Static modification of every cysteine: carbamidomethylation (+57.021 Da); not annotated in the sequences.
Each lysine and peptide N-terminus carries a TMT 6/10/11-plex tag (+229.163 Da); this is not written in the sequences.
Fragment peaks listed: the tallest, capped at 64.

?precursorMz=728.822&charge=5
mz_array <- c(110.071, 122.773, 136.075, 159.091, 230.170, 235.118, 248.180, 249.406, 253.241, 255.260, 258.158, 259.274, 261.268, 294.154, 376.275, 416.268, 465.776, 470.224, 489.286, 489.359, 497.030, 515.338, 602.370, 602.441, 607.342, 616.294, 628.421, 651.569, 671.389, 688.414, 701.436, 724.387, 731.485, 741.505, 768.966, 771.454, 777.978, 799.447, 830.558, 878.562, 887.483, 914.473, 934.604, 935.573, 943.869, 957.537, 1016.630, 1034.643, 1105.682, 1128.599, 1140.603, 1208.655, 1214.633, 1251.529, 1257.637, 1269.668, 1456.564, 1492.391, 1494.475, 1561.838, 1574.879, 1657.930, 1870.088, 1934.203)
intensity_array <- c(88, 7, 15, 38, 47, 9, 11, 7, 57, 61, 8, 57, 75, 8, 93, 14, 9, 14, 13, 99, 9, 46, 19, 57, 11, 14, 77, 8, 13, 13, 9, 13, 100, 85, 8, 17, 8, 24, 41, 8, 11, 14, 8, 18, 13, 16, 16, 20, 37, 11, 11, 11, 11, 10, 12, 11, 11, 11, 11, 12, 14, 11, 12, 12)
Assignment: SVVILHGVAHNPTGVDPTKDQWVEIIK
Confidence: almost certain, 99%
Elemental formula: C158[13C]12H274N39[15N]3O45
Calculated monoisotopic mass: 3639.0757 Da
Intensity explained: 58%
Protein: aspartate transaminase (MGAL_10B042773, A0A8B6GLQ5)
Residues: 178-204
Species: Mytilus galloprovincialis
Observed mass: 3639.074 Da
Residues whose order the peaks leave open: S1-V2, H10-Q21
Interpreted peaks: 731.485 is y(4), 489.359 is y(2), 376.275 is y(1), 110.071 is imm H, 741.505 is b(5), 628.421 is b(4), 602.441 is y(3), 230.170 is whole tag, 515.338 is b(3), 830.558 is y(5), 159.091 is imm W, 1105.682 is b(9), 799.447 is int. PTKDQ, 1034.643 is b(8), 935.573 is b(7), 1016.630 is y(6), 470.224 is int. PTGVD, 416.268 is b(2), 671.389 is int. DPTK, 878.562 is b(6), 294.154 is int. HGV

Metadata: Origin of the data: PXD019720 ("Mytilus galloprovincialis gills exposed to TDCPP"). Sample origin: Mytilus galloprovincialis. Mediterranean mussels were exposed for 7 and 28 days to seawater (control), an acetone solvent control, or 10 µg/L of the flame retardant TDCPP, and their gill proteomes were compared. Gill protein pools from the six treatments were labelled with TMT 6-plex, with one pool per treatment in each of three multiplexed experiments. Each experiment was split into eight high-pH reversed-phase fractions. Sample conditions: run type: fraction series; material: gills; mixed conditions: control, solvent control (acetone) and TDCPP 10 µg/L at 7 and 28 days; extract: high pH reversed-phase peptide fraction; fraction: fraction 8. Digested with trypsin. What were the spectra measured on? LTQ Orbitrap Elite.